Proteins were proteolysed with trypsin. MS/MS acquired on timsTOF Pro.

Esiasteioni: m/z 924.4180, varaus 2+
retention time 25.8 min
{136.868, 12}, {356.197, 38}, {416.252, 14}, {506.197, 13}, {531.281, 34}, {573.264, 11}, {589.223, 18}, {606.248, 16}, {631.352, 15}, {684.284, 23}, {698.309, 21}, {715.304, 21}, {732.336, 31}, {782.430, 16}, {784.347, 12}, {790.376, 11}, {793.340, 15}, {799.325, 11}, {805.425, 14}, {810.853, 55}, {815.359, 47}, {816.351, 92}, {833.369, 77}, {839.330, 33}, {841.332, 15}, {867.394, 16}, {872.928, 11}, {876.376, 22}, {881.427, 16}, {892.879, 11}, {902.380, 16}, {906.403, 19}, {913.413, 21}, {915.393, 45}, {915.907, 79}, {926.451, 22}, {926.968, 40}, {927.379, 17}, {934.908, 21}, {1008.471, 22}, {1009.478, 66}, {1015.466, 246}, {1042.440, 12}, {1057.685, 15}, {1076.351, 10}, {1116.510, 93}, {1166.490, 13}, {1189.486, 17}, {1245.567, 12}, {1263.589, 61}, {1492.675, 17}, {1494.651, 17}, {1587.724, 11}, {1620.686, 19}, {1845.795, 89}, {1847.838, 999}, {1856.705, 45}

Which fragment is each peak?
416.25 [y3 +QIR] | 531.28 [y4 +D] | 1015.47 [y8] | 1116.51 [y9 +T] | 1263.59 [y10 +F] | 1492.68 [y12 +ND] | 1620.69 [y13 +Q] | 810.85 [y13²⁺] | 867.39 [y14²⁺ +I] | 356.20 [b3 +NIQ] | 732.34 [b6 +NDF] | 833.37 [b7 +T] | 1245.57 [y10-H2O] | 715.30 [b6-NH3] | 815.36 [b7-H2O] | 816.35 [b7-NH3] | 913.41 [b8-NH3] | 1042.44 [b9-NH3] | 915.91 [precursor-NH3²⁺] | 1847.84 [precursor]

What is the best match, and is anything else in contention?
NIQNDFTPEEEDQIR (prob. 0.99)

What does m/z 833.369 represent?
For m/z 833.369, the assignment is b7: the first 7 residues (NIQNDFT), charge 1+.

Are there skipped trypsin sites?
No.